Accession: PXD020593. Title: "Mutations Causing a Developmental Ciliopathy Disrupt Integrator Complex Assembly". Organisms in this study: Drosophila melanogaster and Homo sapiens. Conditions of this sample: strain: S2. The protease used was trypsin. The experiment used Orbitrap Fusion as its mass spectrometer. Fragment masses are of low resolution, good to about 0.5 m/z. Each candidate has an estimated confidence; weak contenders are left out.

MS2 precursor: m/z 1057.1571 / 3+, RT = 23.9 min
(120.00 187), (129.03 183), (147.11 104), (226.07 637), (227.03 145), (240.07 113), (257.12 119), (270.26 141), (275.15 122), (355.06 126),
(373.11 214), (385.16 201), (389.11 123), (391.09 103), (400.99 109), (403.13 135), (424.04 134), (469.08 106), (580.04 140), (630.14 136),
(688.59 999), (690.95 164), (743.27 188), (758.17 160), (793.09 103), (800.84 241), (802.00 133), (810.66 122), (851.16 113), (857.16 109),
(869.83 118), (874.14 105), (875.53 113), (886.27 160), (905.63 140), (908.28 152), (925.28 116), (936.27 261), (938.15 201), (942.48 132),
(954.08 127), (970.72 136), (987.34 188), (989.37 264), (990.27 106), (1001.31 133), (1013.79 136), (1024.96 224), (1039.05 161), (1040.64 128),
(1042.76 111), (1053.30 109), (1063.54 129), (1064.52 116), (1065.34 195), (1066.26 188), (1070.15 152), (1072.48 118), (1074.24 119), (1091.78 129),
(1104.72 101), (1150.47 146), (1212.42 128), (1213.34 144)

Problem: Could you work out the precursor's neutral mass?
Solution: It is 3168.449 Da, since (m/z − 1.00728) × 3 gives that value.

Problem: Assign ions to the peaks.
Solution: 275.15 -> y2 +QK | 630.14 -> y5 +QVQ | 758.17 -> y6 +Q | 886.27 -> y7 +Q | 987.34 -> y8 +T | 1150.47 -> y9 +Y | 688.59 -> y11++ +PQ | 800.84 -> y13++ +PQ | 936.27 -> b7 | 1065.34 -> b8 +E | 1212.42 -> b9 +F | 1091.78 -> b17++ | 1001.31 -> b16-H2O++ | 403.13 -> y3 or b6++ | 120.00 -> immonium F

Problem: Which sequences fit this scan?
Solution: REEFENMEFIDEPQPQYTQQQVQQK
P(correct): 99%

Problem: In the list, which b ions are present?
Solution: b7, b8, b9 and b17.

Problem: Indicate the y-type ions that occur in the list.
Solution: y2, y5, y6, y7, y8, y9, y11 and y13.

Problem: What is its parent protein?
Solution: Transcription initiation factor TFIID subunit 7 (Taf7, Q9VHY5, Drosophila melanogaster), residues 394 to 418; the same sequence is also encoded elsewhere (other genes: 1).